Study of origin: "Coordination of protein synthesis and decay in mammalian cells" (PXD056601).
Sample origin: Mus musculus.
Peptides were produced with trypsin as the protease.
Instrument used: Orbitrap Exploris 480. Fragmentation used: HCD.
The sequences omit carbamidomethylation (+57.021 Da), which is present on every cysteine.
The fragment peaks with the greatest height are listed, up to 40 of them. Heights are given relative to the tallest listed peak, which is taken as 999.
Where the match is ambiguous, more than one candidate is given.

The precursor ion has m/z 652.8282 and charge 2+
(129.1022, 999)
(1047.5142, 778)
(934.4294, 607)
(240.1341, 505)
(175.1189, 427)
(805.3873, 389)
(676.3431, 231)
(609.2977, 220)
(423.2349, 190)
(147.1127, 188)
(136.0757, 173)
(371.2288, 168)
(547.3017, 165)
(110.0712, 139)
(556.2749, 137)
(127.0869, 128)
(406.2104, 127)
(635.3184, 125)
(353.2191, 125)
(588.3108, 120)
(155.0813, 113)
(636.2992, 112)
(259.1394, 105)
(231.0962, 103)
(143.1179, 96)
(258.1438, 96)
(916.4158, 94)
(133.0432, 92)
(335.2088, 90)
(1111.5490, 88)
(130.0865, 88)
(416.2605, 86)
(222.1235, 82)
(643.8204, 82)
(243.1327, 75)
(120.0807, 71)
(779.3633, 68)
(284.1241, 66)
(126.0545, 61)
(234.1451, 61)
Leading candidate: EKLQ[Deamidated]EEMLQR (prob. 99%)
Modifications: deamidation on Q4 | Elemental formula: C54H93N15O20S | Bond coverage: 8 of 9 | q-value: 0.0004 | From protein: Vimentin (Vim, P20152) | Species: Mus musculus | Neutral mass: 1303.642 Da
Interpreted peaks:
- 175.12: y1
- 240.13: b2-H2O
- 243.13: internal LQ[Deamidated]
- 258.14: b2
- 353.22: b3-H2O
- 371.23: b3
- 416.26: y3
- 547.30: y4
- 588.31: y9++
- 643.82: precursor-H2O++
- 676.34: y5
- 805.39: y6
- 916.42: y7-H2O
- 934.43: y7
- 1047.51: y8